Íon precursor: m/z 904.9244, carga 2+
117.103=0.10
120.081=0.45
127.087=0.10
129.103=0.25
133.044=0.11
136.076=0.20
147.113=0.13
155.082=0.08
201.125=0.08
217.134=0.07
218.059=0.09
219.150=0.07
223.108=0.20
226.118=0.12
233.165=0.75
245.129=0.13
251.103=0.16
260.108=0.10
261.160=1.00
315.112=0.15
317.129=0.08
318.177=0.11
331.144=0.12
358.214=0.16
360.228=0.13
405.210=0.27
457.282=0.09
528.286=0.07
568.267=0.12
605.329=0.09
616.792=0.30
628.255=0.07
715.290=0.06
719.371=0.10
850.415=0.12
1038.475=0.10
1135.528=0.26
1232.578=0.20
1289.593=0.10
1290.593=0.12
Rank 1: IFVC(+57.02)GPPGMMNSISGNK, probability 98%
Chemical formula: C77H125N21O23S3
Calculated mass: 1807.8419 Da
Error: -4.2 ppm
Matched intensity: 78%
Peak annotations: 120.081: F immonium, 127.087: internal GP-CO, 129.103: y1-H2O, 133.044: C(cam) immonium, 147.113: y1, 155.082: internal GP, 201.125: internal SI, 218.059: internal C(+57.02)G, 233.165: a2, 260.108: internal VC(+57.02), 261.160: b2, 315.112: internal C(+57.02)GP, 317.129: internal VC(+57.02)G, 318.177: y3, 360.228: b3, 405.210: y4, 568.267: y11++, 605.329: y6, 616.792: y12++, 628.255: internal PPGMMN, 719.371: y7, 850.415: y8, 1038.475: y10, 1135.528: y11, 1232.578: y12, 1289.593: y13, 1290.593: y13 iso1

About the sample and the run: Organism: Neurospora crassa. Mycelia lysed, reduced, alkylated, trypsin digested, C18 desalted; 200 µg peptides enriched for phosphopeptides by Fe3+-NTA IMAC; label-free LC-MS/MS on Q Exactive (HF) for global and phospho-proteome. Experimental condition: strain: FGSC 2489; genotype: wild type; medium: Vogel's salts, pre-grown on 2% sucrose; treatment: D-galacturonic acid + L-rhamnose; dose: 1 mM each; time: 2 minute. Protein digestion was performed with trypsin.